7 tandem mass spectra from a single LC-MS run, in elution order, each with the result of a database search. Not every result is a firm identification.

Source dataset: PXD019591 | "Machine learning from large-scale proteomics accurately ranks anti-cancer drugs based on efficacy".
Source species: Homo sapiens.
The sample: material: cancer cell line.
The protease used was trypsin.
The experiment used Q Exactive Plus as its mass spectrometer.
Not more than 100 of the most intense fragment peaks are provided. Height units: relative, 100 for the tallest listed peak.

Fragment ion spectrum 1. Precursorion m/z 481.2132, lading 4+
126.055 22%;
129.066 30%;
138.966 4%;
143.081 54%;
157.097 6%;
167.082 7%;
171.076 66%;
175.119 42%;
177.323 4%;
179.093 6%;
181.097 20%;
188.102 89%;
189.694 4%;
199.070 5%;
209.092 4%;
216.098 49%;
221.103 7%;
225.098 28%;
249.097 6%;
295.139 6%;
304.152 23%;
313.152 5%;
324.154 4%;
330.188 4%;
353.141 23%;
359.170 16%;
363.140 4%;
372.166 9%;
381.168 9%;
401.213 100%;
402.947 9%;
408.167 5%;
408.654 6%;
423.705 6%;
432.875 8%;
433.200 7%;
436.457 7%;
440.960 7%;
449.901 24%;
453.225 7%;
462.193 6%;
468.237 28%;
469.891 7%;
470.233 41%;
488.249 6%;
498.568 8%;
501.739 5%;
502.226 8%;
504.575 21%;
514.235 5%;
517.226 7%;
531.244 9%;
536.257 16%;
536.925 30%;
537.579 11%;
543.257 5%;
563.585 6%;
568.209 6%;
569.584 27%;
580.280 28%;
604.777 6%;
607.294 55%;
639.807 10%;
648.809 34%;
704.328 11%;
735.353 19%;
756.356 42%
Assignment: NTPSQHSHSIQHS(ph)PER
Probability correct: 0.99
Identified fragments: {"175.12": "y1", "401.21": "y3", "568.21": "y4", "353.14": "y5^2", "517.23": "y8^2", "569.58": "y14^3", "216.10": "b2", "313.15": "b3", "470.23": "y4-H3PO4", "607.29": "y5-H3PO4", "304.15": "y5-H3PO4^2", "735.35": "y6-H3PO4", "408.17": "y6-H2O^2", "408.65": "y6-NH3^2", "468.24": "y8-H3PO4^2", "580.28": "y10-H3PO4^2", "648.81": "y11-H3PO4^2", "756.36": "y13-H3PO4^2", "199.07": "b2-NH3", "295.14": "b3-H2O", "188.10": "a2", "225.10": "internal-HS"}

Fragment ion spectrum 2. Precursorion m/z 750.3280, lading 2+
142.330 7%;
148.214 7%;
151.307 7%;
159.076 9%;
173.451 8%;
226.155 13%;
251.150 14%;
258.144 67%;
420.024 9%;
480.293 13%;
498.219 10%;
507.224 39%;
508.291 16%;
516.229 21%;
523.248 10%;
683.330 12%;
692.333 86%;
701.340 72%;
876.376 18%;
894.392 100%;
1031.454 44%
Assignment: SAVLHS(ph)QSSSSSSR
Probability correct: 0.55
Not ruled out: SAVLHSQS(ph)SSSSSR 0.15; SAVLHSQSS(ph)SSSSR 0.15; anything else 0.15
Identified fragments, taking the likeliest candidate: {"523.25": "y5", "159.08": "b2", "258.14": "b3", "508.29": "b5", "894.39": "y9-H3PO4", "1031.45": "y10-H3PO4", "516.23": "y10-H3PO4^2", "480.29": "a5", "701.34": "prec-H3PO4^2", "251.15": "internal-LH"}

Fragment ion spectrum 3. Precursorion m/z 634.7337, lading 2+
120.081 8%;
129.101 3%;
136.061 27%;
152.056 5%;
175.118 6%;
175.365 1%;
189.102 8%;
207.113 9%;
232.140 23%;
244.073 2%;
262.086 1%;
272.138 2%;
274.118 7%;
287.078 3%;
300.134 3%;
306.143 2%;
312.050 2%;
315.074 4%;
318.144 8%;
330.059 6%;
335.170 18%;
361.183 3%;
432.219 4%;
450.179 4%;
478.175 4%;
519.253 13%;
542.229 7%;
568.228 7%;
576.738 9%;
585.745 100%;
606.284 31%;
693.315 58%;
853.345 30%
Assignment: S(ph)FTC(cam)SSSAEGR
Probability correct: 0.75
Not ruled out: SFT(ph)C(cam)SSSAEGR 0.20
Identified fragments, taking the likeliest candidate: {"175.12": "y1", "232.14": "y2", "361.18": "y3", "432.22": "y4", "519.25": "y5", "606.28": "y6", "693.32": "y7", "853.35": "y8", "315.07": "b2", "542.23": "y10-H2O^2", "318.14": "b3-H3PO4", "478.18": "b4-H3PO4", "287.08": "a2", "585.75": "prec-H3PO4^2", "244.07": "internal-TC(cam)-H2O", "262.09": "internal-TC(cam)", "120.08": "imm(F)"}

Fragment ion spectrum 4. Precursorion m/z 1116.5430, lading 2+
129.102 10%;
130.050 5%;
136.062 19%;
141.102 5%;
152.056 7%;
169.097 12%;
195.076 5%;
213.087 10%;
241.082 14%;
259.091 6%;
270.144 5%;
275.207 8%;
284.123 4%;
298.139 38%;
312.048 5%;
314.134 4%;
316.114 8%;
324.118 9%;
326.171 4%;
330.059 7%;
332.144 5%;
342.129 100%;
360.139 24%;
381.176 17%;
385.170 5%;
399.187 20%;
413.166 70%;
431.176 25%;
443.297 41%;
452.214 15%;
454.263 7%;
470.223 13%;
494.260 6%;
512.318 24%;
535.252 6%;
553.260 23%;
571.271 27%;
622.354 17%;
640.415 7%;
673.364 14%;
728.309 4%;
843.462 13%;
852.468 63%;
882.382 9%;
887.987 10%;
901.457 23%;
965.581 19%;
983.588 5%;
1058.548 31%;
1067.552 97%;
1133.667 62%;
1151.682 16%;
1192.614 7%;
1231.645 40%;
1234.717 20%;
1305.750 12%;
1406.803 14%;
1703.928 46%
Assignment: (ac)-SETAPAETATPAPVEKS(ph)PAKK
Probability correct: 0.99
Identified fragments: {"275.21": "y2", "443.30": "y4", "1231.65": "y11", "901.46": "y17^2", "130.05": "b1", "259.09": "b2", "360.14": "b3", "431.18": "b4", "728.31": "b7", "129.10": "y1-H2O", "512.32": "y5-H3PO4", "640.42": "y6-H3PO4", "965.58": "y9-H3PO4", "1133.67": "y11-H3PO4", "1234.72": "y12-H3PO4", "1305.75": "y13-H3PO4", "1406.80": "y14-H3PO4", "1703.93": "y17-H3PO4", "852.47": "y17-H3PO4^2", "887.99": "y18-H3PO4^2", "241.08": "b2-H2O", "342.13": "b3-H2O", "413.17": "b4-H2O", "882.38": "b9-H2O", "332.14": "a3", "1067.55": "prec-H3PO4^2", "141.10": "internal-AP-CO", "169.10": "internal-AP", "270.14": "internal-TAP", "298.14": "internal-PAE", "326.17": "internal-PVE", "399.19": "internal-ETAP", "454.26": "internal-PVEK", "470.22": "internal-PAETA", "494.26": "internal-PAPVE", "571.27": "internal-PAETAT", "622.35": "internal-PAPVEK"}

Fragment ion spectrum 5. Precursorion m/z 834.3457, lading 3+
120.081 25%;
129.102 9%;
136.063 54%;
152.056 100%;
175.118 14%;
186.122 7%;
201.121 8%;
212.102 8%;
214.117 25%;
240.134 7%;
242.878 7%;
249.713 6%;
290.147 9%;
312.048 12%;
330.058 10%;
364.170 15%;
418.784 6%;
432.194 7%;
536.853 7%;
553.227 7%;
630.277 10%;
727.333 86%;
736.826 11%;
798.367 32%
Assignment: VNFC(cam)PLPSEQC(cam)Y(ph)QAPGGPEDR
Probability correct: 0.75
Not ruled out: VNFC(cam)PLPS(ph)EQC(cam)YQAPGGPEDR 0.15
Identified fragments, taking the likeliest candidate: {"175.12": "y1", "290.15": "y2", "630.28": "y6", "727.33": "y7", "364.17": "y7^2", "798.37": "y8", "214.12": "b2", "186.12": "a2", "212.10": "internal-PGG", "553.23": "internal-PGGPED", "120.08": "imm(F)"}

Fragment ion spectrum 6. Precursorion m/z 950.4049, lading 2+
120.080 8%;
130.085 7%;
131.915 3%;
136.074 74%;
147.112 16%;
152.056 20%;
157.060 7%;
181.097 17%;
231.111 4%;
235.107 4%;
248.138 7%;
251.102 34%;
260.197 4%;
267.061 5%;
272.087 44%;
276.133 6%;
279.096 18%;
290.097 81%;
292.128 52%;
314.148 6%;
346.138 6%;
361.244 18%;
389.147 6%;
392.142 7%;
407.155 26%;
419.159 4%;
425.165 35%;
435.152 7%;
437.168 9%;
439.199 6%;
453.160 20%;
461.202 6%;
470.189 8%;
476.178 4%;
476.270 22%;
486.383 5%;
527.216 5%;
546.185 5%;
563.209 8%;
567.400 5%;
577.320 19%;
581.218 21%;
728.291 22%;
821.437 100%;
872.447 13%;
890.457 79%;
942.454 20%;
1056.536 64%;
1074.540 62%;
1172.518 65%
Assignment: SSDYQFPSS(ph)PFTDTLK
Probability correct: 0.95
Not ruled out: SSDYQFPS(ph)SPFTDTLK 0.05
Identified fragments, taking the likeliest candidate: {"147.11": "y1", "260.20": "y2", "361.24": "y3", "476.27": "y4", "577.32": "y5", "821.44": "y7", "1172.52": "y10", "290.10": "b3", "453.16": "b4", "581.22": "b5", "728.29": "b6", "130.09": "y1-NH3", "890.46": "y8-H3PO4", "1074.54": "y10-H3PO4", "157.06": "b2-H2O", "272.09": "b3-H2O", "435.15": "b4-H2O", "563.21": "b5-H2O", "425.17": "a4", "248.14": "internal-QF-CO", "251.10": "internal-DY-CO", "276.13": "internal-QF", "279.10": "internal-DY", "292.13": "internal-YQ", "407.16": "internal-DYQ", "439.20": "internal-YQF", "461.20": "internal-PFTD", "120.08": "imm(F)", "136.07": "imm(Y)"}

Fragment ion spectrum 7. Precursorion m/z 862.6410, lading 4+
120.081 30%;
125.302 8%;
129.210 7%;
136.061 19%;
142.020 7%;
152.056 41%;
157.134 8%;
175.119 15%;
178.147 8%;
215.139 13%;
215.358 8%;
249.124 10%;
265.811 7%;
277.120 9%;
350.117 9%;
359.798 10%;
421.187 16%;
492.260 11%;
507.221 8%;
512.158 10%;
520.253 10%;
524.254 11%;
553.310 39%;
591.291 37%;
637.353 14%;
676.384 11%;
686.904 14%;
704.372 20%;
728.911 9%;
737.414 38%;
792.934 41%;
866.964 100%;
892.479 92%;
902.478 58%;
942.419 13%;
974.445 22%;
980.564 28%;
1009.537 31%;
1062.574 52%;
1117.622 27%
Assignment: GFS(ph)FVAITS(ph)DDESQAMQTVGVHSIVQQLHR
Probability correct: 0.40
Not ruled out: GFS(ph)FVAITSDDES(ph)QAMQTVGVHSIVQQLHR 0.30; GFS(ph)FVAIT(ph)SDDESQAMQTVGVHSIVQQLHR 0.20
Identified fragments, taking the likeliest candidate: {"175.12": "y1", "553.31": "y4", "980.56": "y8", "1117.62": "y9", "637.35": "y11^2", "686.90": "y12^2", "737.41": "y13^2", "866.96": "y15^2", "902.48": "y16^2", "728.91": "y13-NH3^2", "792.93": "y14-NH3^2", "421.19": "b4-H3PO4", "520.25": "b5-H3PO4", "591.29": "b6-H3PO4", "704.37": "b7-H3PO4", "215.14": "internal-IT", "120.08": "imm(F)"}